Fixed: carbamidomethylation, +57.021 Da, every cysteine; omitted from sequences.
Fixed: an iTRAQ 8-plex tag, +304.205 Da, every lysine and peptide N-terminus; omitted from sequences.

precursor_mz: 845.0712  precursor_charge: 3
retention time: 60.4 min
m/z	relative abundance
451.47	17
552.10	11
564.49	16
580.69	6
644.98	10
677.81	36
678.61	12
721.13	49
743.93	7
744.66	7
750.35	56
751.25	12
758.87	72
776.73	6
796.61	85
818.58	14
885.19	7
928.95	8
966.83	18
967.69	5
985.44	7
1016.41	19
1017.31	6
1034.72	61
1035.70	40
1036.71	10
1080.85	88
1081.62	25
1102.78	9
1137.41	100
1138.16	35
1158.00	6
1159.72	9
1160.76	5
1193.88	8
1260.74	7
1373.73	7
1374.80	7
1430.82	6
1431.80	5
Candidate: GYGPDGHFGM[Oxidation]FPANYVELIE (very likely, 90%)
Molecular formula: C110[13C]7H165N26[15N]O34S
Monoisotopic mass: 2532.1938 Da
Mass error: -0.8 ppm
Intensity explained: 29%
Bond coverage: 7 of 19
Source protein: Drebrin-like protein (Dbnl, Q9JHL4)
Residues: 417-436
Observed mass: 2532.192 Da
Assignments: b18^2+ at 1137.41; b17^2+ at 1080.85; b16^2+ at 1016.41; b15^2+ at 966.83; b3-H2O at 564.49; b19^2+ at 1193.88; b14^2+ at 885.19; b11^2+ at 743.93

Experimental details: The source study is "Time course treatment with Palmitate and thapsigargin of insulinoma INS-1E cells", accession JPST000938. organism=Rattus rattus. Rat INS-1E insulinoma cells were treated with palmitate or thapsigargin over a time course (0, 4, 16, 24 h) in biological duplicate, each set labelled with iTRAQ 8-plex. The study maps the beta-cell proteome response to lipotoxicity and ER stress. Sample conditions: material: INS-1E insulinoma cells; strain: INS-1E. Protease: trypsin. Measured on LTQ Orbitrap Velos (CID). The fragment scans are low resolution (about ±0.5 m/z).